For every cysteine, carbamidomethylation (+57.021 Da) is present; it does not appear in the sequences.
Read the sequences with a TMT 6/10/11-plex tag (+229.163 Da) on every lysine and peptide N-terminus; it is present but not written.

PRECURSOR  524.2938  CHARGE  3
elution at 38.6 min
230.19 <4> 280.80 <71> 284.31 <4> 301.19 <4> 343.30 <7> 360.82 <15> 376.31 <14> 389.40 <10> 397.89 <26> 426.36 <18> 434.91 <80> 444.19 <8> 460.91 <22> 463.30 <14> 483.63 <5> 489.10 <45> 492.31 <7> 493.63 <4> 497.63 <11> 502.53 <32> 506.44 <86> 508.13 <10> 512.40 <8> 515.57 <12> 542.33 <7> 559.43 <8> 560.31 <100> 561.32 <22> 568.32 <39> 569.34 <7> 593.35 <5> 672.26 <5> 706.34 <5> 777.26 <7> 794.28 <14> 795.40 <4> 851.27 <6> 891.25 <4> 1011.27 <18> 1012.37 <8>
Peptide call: LPQPEGCPSK
Estimated probability: 0.99
Runners-up: nothing close
Mods: only the fixed ones
Molecular formula: C63[13C]8H117N15[15N]2O20S
Calculated monoisotopic mass: 1569.8591 Da
Share of listed intensity explained: 67%
From protein: Inactive tyrosine-protein kinase 7 (PTK7, Q13308)
Location: 1026-1035
Fragment annotation: 376.31 is y1 | 463.30 is y2 | 560.31 is y3 | 280.80 is y3++ | 360.82 is y4++ | 389.40 is y5++ | 502.53 is y7++ | 343.30 is b1 | 568.32 is b3 | 794.28 is b5 | 397.89 is b5++ | 851.27 is b6 | 426.36 is b6++ | 1011.27 is b7 | 506.44 is b7++ | 542.33 is y3-H2O | 561.32 is y3 isotope | 569.34 is b3 isotope | 795.40 is b5 isotope | 1012.37 is b7 isotope

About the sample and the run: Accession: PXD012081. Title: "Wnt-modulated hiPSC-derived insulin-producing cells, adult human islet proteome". The analysed material came from Homo sapiens. Sample details: run type: fraction series; material: hiPSC-derived pancreatic endocrine cells and adult pancreatic islets (mixed in TMT pool); extract: basic pH reversed-phase peptide fraction. Proteins were cut into peptides with trypsin. Mass spectrometer Orbitrap Fusion, fragmentation CID. Expect fragment mass errors of up to 0.5 m/z.